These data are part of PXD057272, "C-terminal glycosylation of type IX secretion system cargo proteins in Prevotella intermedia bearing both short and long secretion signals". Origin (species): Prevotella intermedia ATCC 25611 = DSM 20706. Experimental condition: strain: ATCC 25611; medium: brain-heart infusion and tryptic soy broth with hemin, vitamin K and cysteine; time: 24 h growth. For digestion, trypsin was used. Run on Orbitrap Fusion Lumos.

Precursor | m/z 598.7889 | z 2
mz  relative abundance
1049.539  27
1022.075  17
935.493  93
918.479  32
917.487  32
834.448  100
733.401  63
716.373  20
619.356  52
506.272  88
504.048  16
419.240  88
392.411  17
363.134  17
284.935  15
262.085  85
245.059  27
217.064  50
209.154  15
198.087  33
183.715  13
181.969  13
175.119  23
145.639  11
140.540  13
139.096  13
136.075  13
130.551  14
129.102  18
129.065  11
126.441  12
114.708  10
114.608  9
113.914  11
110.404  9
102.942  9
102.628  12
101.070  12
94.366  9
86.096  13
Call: M(ox)NTTNLSPFR (0.99)
PTMs: oxidation on M1
Formula: C50H81N15O17S
Calculated mass: 1195.5656 Da
Precursor mass error: -1.9 ppm
Intensity explained: 67%
Neutral mass: 1195.563 Da
Residues the ladder does not order: P8-F9
Labelled peaks:
y1 175.119
y3 419.240
y4 506.272
y5 619.356
y6 733.401
y7 834.448
y8 935.493
y9 1049.539
b2 262.085
b3 363.134
y6-NH3 716.373
y8-H2O 917.487
b2-CH4SO 198.087
b2-NH3 245.059
imm(L/I) 86.096